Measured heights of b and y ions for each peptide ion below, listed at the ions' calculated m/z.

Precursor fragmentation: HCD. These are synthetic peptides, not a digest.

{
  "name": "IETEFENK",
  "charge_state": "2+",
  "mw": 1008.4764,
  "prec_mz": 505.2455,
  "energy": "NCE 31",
  "mz": [147.113,243.134,261.156,344.182,390.198,537.267,620.293,666.309,749.335,767.357,896.400],
  "height": [238,548,215,41,54,292,41,153,40,999,405],
  "ann": ["y1","b2","y2","b3","y3","y4","b5","y5","b6","y6","y7"]
}

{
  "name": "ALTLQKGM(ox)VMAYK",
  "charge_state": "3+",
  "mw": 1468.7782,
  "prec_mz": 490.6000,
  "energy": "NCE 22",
  "mz": [147.113,185.128,286.176,310.176,472.241,512.254,536.270,592.812,611.322,643.336,662.344,699.878,815.379,943.474],
  "height": [36,149,26,10,85,11,135,178,88,999,9,14,21,15],
  "ann": ["y1","b2","b3","y2","y8++","y4","y9++","y10++","y5","y11++","b12++","y12++","y7","y8"]
}

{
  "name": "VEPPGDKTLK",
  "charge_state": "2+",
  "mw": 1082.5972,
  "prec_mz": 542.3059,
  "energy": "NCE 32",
  "mz": [147.113,229.118,361.245,379.724,428.250,489.340,661.388,758.441,855.493],
  "height": [48,120,6,142,999,20,28,202,288],
  "ann": ["y1","b2","y3","y7++","y8++","y4","y6","y7","y8"]
}

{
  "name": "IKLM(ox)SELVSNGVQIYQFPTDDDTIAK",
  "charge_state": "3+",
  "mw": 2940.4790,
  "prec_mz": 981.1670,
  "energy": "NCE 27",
  "mz": [147.113,218.150,432.282,488.235,502.306,547.309,561.769,594.818,644.352,662.336,708.382,718.380,764.924,831.464,878.410,930.533,975.463,1122.531,1131.608,1188.629,1250.590,1287.698,1413.653,1415.756,1526.737,1528.840,1654.796],
  "height": [47,53,52,154,26,32,50,170,42,60,149,36,95,76,57,147,999,399,29,75,131,143,282,59,101,41,28],
  "ann": ["y1","y2","y4","y9++","b4","y5","y10++","b11++","b12++","y6","b13++","b6","b14++","b7","y8","b8","y9","y10","b10","b11","y11","b12","y12","b13","y13","b14","y14"]
}

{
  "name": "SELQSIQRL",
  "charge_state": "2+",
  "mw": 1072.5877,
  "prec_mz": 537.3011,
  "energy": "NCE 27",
  "mz": [132.102,217.082,288.203,330.166,372.722,416.262,429.264,458.225,471.754,493.785,529.346,545.257,616.378,658.341,744.436,786.399,857.520,942.500],
  "height": [8,706,133,225,58,260,237,83,59,10,200,47,999,13,699,9,425,10],
  "ann": ["y1","b2","y2","b3","y6++","y3","y7++","b4","b8++","y8++","y4","b5","y5","b6","y6","b7","y7","b8"]
}

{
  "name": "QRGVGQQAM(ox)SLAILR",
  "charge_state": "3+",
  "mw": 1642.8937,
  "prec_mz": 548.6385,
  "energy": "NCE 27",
  "mz": [175.119,249.643,285.167,288.203,293.208,313.672,336.724,342.188,377.701,401.287,410.241,413.220,441.257,445.760,472.324,486.738,498.278,509.789,530.254,573.819,585.408,586.796,602.329,622.314,626.337,672.440,678.856,680.374,754.395,758.425,819.476,825.433,890.513,972.468,1018.571,1059.500],
  "height": [124,13,47,165,22,167,11,9,450,243,123,424,209,75,805,181,129,30,106,13,327,41,16,71,470,999,16,14,269,8,634,191,345,23,42,15],
  "ann": ["y1","b5++","b2","y2","y5++","b6++","y6++","b3","b7++","y3","y7++","b8++","b4","y8++","y4","b9++","b5","y9++","b10++","y10++","y5","b11++","y11++","b12++","b6","y6","b13++","y13++","b7","y14++","y7","b8","y8","b9","y9","b10"]
}

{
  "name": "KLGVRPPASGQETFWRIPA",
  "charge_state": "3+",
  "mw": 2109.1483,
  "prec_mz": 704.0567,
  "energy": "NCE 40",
  "mz": [187.108,242.186,300.192,410.264,456.293,482.290,546.320,554.377,642.372,778.896,789.441,819.520,827.939,856.947,890.488,905.989,906.481,934.992,963.573,991.534,1019.531,1291.643],
  "height": [999,110,64,29,207,36,68,159,401,104,334,31,77,44,435,42,92,306,156,252,195,39],
  "ann": ["y2","b2","y3","b8++","y4","b10++","b11++","b5","y5","y14++","y6","b8","b15++","y15++","y7","b16++","y16++","y17++","b10","y18++","y8","y11"]
}

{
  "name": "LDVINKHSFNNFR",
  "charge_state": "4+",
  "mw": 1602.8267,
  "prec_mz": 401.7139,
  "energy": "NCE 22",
  "mz": [175.119,218.619,229.118,322.187,328.187,388.528,390.208,426.223,436.230,459.246,461.220,497.588,525.267,527.788,550.273,582.289,584.809,638.831,641.831,697.342,784.374,921.433],
  "height": [35,7,85,95,35,9,10,96,97,299,24,999,30,33,79,168,41,290,11,13,27,31],
  "ann": ["y1","y3++","b2","y2","b3","y9+++","b10+++","y10+++","y3","y11+++","y7++","y12+++","y8++","b9++","y4","y9++","b10++","y10++","b11++","y5","y6","y7"]
}

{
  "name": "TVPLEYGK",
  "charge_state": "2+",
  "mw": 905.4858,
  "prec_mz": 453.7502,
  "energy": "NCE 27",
  "mz": [147.113,201.123,204.134,353.692,367.198,403.226,496.240,609.324,706.377,805.445],
  "height": [17,193,22,999,110,4,131,119,860,2],
  "ann": ["y1","b2","y2","y6++","y3","y7++","y4","y5","y6","y7"]
}